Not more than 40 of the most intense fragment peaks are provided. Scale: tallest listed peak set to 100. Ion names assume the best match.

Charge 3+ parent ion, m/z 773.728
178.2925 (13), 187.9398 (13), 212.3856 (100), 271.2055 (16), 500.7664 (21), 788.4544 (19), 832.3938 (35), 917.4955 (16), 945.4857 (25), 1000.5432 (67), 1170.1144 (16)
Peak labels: 788.4544 -> y6+, 1000.5432 -> y8+ +PD, 500.7664 -> y8++, 832.3938 -> b7+, 945.4857 -> b8+ +I, 917.4955 -> a8+
Potential peptides:
1) LFTFHADIC[+57.0215]TLPDTEK[+42.0106]QIK 0.55

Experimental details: The sample derives from Mus musculus. Sample conditions: strain: 3T3-L1; material: differentiating adipocyte cells; extract: acetyl-lysine peptide immunoaffinity enrichment. Proteolysis was carried out with trypsin. Instrument | Q Exactive HF.